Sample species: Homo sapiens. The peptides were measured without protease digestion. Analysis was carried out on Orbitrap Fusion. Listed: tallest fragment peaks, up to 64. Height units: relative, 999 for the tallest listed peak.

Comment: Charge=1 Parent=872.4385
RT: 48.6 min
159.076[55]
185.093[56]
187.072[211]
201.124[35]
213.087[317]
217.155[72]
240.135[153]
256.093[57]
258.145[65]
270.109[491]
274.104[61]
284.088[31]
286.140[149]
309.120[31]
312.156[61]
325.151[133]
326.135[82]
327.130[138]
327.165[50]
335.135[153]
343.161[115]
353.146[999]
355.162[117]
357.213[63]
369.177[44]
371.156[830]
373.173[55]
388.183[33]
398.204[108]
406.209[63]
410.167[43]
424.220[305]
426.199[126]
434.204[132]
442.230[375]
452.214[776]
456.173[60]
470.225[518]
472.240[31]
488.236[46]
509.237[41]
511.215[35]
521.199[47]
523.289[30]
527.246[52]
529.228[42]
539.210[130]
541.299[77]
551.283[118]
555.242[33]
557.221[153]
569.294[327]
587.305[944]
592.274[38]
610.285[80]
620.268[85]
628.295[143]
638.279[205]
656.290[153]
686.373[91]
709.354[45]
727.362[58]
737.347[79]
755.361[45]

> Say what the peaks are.
* 217.155 = y2
* 587.305 = y6
* 686.373 = y7
* 187.072 = b2
* 286.140 = b3
* 555.242 = b6
* 656.290 = b7
* 755.361 = b8
* 357.213 = y4-H2O
* 472.240 = y5-H2O
* 569.294 = y6-H2O
* 638.279 = b7-H2O
* 737.347 = b8-H2O
* 159.076 = a2
* 258.145 = a3
* 527.246 = a6
* 628.295 = a7
* 727.362 = a8
* 256.093 = DGT-H2O internal
* 270.109 = PDG internal
* 274.104 = DGT internal
* 312.156 = VPD internal
* 369.177 = VPDG internal
* 371.156 = PDGT internal
* 373.173 = DGTV internal
* 470.225 = PDGTV internal

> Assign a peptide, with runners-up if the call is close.
- GEVPDGTVV (almost certain, 99%)

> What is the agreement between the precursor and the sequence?
The theoretical m/z is 872.4360, which gives an error of +2.9 ppm.

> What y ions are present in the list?
y2, y6 and y7.